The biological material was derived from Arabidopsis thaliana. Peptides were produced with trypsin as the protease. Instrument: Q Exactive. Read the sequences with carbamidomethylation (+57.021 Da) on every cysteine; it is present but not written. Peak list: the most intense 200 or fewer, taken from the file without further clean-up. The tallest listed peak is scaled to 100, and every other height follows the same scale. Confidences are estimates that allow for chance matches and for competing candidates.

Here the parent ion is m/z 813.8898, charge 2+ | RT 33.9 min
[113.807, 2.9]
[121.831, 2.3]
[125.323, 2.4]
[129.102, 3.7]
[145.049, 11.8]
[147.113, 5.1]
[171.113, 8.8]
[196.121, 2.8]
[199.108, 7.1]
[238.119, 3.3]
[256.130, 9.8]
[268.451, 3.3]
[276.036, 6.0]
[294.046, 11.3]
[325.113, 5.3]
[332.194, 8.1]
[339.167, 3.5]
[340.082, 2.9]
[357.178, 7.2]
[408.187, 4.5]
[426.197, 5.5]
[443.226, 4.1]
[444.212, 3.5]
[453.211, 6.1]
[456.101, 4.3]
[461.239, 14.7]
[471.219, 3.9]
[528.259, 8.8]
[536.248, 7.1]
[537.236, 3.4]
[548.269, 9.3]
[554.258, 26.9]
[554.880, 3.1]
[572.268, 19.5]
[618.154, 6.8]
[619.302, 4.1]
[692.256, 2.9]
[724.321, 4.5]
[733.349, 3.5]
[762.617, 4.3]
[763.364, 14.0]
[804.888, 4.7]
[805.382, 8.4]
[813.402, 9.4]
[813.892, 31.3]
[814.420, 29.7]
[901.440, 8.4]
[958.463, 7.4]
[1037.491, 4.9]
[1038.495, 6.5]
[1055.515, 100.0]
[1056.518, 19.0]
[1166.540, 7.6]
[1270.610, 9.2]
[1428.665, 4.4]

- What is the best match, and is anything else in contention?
  TPGTSQPGPANASEGQK, 0.99

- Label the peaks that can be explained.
  147.11 is y1 +K, 332.19 is y3 +GQ, 461.24 is y4 +E, 548.27 is y5 +S, 619.30 is y6 +A, 733.35 is y7 +N, 901.44 is y9 +PA, 958.46 is y10 +G, 1055.52 is y11 +P, 528.26 is y11 2+, 1270.61 is y13 +SQ, 1428.67 is y15 +GT, 763.36 is y16 2+ +P, 199.11 is b2 +TP, 256.13 is b3 +G, 357.18 is b4 +T, 444.21 is b5 +S, 572.27 is b6 +Q, 1166.54 is b13, 129.10 is y1-H2O, 443.23 is y4-H2O, 471.22 is y10-NH3 2+, 1038.50 is y11-NH3, 238.12 is b3-H2O, 339.17 is b4-H2O, 426.20 is b5-H2O, 554.26 is b6-H2O, 171.11 is a2, 804.89 is parent-H2O 2+, 805.38 is parent-NH3 2+, 813.89 is parent 2+, 1056.52 is y11 13C

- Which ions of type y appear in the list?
  y1, y3, y4, y5, y6, y7, y9, y10, y11, y13, y15 and y16.

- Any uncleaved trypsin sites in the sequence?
  No site was missed.

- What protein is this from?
  Mediator of RNA polymerase II transcription subunit 23 (MED23, F4I4P3), residues 1257 to 1273; it is shared, with other genes numbering 3.